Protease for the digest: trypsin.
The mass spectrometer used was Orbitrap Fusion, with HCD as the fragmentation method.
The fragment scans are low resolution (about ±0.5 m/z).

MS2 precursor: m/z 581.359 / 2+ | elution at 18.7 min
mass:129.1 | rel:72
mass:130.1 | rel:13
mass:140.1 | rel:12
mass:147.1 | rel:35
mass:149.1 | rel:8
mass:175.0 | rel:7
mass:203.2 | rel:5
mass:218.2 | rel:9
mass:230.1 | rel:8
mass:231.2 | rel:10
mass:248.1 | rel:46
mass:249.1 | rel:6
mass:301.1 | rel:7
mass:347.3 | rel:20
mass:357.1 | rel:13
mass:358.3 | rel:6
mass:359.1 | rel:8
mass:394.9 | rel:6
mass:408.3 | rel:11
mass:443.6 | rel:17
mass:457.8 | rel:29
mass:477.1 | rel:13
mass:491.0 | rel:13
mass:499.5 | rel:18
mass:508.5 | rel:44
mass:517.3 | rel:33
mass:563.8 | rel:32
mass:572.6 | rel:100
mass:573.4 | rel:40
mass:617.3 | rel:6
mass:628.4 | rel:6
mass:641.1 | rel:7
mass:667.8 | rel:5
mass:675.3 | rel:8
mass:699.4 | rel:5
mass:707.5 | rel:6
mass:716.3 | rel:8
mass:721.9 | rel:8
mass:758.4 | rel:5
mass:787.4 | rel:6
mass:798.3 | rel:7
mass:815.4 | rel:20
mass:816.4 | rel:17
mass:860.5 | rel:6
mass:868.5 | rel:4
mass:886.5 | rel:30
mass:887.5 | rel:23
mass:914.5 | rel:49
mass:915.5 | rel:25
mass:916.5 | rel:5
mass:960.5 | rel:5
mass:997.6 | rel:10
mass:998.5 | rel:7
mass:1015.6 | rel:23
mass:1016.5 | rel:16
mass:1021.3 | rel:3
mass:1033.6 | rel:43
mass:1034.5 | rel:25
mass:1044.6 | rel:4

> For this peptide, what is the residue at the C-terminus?
K = lysine.

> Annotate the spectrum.
y1 +K at 147.1, y8 at 886.5, y9 +F at 1033.6, y9^2+ at 517.3, b5 at 617.3, b6 +V at 716.3, b8 +VV at 914.5, b8^2+ at 457.8, b9 +T at 1015.6, y1-H2O at 129.1, y2-H2O at 230.1, y2-NH3 at 231.2, y8-H2O at 868.5, b6-NH3 at 699.4, b9-H2O at 997.6, a7 at 787.4, y2 or a2 at 248.1, y3 or b3 at 347.3, y7^2+ or b7^2+ at 408.3, b9^2+ or y9-H2O^2+ at 508.5, y7 or b7 at 815.4, p-H2O^2+ at 572.6, b8 isotope at 915.5, y9 isotope at 1034.5

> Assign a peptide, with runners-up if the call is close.
KFANRVVVTK [very high]

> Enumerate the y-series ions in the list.
y1, y8 and y9.

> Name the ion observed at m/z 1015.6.
m/z 1015.6 is labelled b9, which refers to the first 9 residues (KFANRVVVT), charge 1+.

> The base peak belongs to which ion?
Peak m/z 572.6 -> p-H2O^2+: the whole peptide after loss of water.

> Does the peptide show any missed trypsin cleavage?
Cleavage was missed after K1 and R5, for a total of 2.